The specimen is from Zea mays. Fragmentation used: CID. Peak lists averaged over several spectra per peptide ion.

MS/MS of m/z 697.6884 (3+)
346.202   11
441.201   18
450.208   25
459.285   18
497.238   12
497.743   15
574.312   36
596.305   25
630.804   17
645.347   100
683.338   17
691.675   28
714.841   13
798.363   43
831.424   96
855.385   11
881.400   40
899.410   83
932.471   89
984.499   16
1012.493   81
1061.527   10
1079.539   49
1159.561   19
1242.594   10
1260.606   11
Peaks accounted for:
- 346.202: y3
- 441.201: b8-18(2+)
- 450.208: b8(2+)
- 459.285: y4
- 497.238: b4
- 497.743: b9-18(2+)
- 574.312: y5
- 596.305: b5
- 630.804: b11(2+)
- 645.347: y6
- 683.338: b6
- 691.675: precursor-18(3+)
- 714.841: b12-18(2+)
- 798.363: b7
- 831.424: y7
- 881.400: b8-18
- 899.410: b8
- 932.471: y8
- 984.499: a9
- 1012.493: b9
- 1061.527: y9-18
- 1079.539: y9
- 1159.561: b10
- 1242.594: b11-18
- 1260.606: b11
Plausible peptides:
  NRPEVSDTLFTWADLQAK, probability 0.99
Modified residues: none
Elemental formula: C93H143N25O30
Calculated monoisotopic mass: 2090.0433 Da
Stretches of unproven order: N1-E4, Q16-K18